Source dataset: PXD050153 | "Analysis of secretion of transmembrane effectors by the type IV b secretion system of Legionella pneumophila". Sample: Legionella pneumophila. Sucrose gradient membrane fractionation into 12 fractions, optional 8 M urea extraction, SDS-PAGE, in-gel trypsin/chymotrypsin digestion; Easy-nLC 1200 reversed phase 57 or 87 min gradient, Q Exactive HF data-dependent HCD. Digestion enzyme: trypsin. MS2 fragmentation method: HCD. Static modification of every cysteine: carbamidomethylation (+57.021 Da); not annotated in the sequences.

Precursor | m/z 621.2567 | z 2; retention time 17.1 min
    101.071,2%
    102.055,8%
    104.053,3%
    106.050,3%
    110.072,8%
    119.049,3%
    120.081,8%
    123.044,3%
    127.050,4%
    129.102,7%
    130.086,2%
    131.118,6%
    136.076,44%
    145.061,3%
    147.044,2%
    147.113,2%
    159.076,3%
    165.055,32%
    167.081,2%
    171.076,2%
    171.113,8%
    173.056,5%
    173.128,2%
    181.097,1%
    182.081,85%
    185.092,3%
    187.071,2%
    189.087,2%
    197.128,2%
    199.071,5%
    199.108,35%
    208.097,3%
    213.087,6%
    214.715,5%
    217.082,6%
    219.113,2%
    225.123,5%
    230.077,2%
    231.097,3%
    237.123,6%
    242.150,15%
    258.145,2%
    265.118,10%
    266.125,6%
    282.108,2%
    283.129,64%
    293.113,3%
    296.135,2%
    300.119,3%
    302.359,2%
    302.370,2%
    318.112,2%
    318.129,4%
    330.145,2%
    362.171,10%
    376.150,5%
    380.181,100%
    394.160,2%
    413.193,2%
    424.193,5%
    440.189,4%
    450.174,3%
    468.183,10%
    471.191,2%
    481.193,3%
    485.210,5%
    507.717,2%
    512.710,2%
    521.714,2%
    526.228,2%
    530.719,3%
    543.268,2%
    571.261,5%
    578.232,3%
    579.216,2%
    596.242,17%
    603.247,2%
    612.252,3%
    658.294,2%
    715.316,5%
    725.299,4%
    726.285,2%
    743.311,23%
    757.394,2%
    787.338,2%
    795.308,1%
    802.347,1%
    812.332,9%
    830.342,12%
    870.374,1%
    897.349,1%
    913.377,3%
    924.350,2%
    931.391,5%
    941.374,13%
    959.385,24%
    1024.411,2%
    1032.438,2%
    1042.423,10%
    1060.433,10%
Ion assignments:
182.081	y1 +Y
283.129	y2 +T
173.056	b2 +GD
230.077	b3 +G
468.183	b5 +TH
596.242	b6 +Q
743.311	b7 +F
830.342	b8 +S
959.385	b9 +E
1060.433	b10 +T
530.719	b10^2+
265.118	y2-H2O
394.160	y3-H2O
481.193	y4-H2O
526.228	y9-H2O^2+
450.174	b5-H2O
578.232	b6-H2O
579.216	b6-NH3
725.299	b7-H2O
726.285	b7-NH3
812.332	b8-H2O
941.374	b9-H2O
471.191	b9-H2O^2+
1042.423	b10-H2O
521.714	b10-H2O^2+
145.061	a2
440.189	a5
715.316	a7
802.347	a8
931.391	a9
1032.438	a10
612.252	precursor-H2O^2+
159.076	internal GT
189.087	internal SE-CO
199.071	internal SE-H2O
213.087	internal ET-H2O
217.082	internal SE
231.097	internal ET
266.125	internal HQ
296.135	internal GTH
300.119	internal SET-H2O
318.129	internal SET
413.193	internal HQF
424.193	internal GTHQ
101.071	imm. Q
102.055	imm. E
110.072	imm. H
120.081	imm. F
136.076	imm. Y
Top hit: GDGTHQFSETY, 99%
Chemical formula: C53H72N14O21
Calculated mass: 1240.4996 Da
Mass error: -0.6 ppm
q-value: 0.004
Peptide ends: one end was not made by the enzyme
Residues whose order the peaks leave open: G1-D2, T4-H5